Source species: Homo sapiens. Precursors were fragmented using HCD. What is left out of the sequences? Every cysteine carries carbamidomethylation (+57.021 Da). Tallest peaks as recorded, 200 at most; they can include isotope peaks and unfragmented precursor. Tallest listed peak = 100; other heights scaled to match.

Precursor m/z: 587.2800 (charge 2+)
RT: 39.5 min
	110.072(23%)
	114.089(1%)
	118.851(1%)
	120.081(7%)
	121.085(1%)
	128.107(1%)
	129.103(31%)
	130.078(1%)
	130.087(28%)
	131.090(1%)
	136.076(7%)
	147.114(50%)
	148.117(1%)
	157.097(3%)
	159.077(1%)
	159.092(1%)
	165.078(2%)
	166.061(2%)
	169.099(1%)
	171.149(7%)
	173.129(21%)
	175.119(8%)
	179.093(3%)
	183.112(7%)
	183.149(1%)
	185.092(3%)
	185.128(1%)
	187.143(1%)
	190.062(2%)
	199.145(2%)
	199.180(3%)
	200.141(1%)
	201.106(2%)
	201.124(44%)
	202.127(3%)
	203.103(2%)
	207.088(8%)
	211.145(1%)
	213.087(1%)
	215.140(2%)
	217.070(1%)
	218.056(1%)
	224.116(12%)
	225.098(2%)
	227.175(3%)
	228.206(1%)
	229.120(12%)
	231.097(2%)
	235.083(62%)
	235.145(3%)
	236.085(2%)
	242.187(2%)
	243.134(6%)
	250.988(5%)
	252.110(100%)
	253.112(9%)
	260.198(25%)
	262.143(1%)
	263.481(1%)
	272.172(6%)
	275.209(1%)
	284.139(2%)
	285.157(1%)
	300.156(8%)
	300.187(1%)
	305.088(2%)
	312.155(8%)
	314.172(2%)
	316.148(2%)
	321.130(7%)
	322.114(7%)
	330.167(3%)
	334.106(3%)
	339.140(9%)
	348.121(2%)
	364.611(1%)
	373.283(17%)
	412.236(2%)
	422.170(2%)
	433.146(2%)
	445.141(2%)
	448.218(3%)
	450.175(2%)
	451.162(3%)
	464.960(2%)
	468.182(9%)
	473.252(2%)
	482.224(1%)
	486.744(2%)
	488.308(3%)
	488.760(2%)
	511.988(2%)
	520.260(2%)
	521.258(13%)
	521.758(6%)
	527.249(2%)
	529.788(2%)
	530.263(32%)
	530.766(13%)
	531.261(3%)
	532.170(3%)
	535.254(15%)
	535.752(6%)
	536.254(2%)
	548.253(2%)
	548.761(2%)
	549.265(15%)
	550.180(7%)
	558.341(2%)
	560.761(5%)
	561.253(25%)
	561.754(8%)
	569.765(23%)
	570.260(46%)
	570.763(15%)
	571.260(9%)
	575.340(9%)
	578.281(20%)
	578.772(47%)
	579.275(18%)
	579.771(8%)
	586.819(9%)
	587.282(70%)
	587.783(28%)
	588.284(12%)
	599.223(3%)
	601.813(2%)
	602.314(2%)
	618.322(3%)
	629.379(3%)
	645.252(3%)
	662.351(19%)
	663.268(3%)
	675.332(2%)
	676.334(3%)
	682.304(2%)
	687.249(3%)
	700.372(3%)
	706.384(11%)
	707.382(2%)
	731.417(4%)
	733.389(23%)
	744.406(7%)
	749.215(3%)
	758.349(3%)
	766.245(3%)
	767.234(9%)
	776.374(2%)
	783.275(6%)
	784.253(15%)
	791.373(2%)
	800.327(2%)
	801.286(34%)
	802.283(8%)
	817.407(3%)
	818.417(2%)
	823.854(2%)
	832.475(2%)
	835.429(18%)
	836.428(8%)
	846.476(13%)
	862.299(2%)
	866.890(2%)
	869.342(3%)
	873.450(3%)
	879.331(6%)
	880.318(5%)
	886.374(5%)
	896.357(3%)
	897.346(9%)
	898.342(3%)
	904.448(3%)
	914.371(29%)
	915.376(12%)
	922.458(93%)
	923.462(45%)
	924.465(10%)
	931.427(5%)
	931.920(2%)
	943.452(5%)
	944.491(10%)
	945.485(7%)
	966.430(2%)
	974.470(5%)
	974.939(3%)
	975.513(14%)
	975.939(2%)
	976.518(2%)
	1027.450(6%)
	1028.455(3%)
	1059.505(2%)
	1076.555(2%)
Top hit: NHSEMSDLLK
Probability: 90%
Mods: none
Formula: C48H80N14O18S
Theoretical neutral mass: 1172.5496 Da
Mass error: -3.5 ppm
Bonds covered: 9 of 9
Protein match: m7GpppN-mRNA hydrolase (DCP2, Q8IU60)
Taxon: Homo sapiens
Observed mass: 1172.545 Da
Order taken from the database: none
Explained peaks:
y1	147.114
y2	260.198
y3	373.283
y4	488.308
y5	575.340
y6	706.384
y7	835.429
y8	922.458
y9^2+	530.263
b2	252.110
b3	339.140
b4	468.182
b5	599.223
b7	801.286
b8	914.371
b9	1027.450
y1-18	129.103
y1-17	130.087
y2-18	242.187
y7-18	817.407
y8-18	904.448
y9-18^2+	521.258
b2-17	235.083
b3-18	321.130
b3-17	322.114
b4-18	450.175
b4-17	451.162
b7-18	783.275
b7-17	784.253
b8-18	896.357
b8-17	897.346
a2	224.116
a8	886.374
precursor-18^2+	578.281
precursor-17^2+	578.772
precursor^2+	587.282
int LL-28	199.180
int DL-28	201.124
int HS-18	207.088
int HS	225.098
int LL	227.175
int DL	229.120
int MSD	334.106
int SEM	348.121
immonium H	110.072
y1-17 isotope	131.090
y1 isotope	148.117
int DL-28 isotope	202.127
b2-17 isotope	236.085
b2 isotope	253.112
y9-18^2+ isotope	521.758
y9^2+ isotope	530.766
precursor-17^2+ isotope	579.275
precursor^2+ isotope	587.783
precursor^2+ 2nd isotope	588.284
y6 isotope	707.382
b7 isotope	802.283
y7-18 isotope	818.417
y7 isotope	836.428
b8-17 isotope	898.342
b8 isotope	915.376
y8 isotope	923.462
y8 2nd isotope	924.465
b9 isotope	1028.455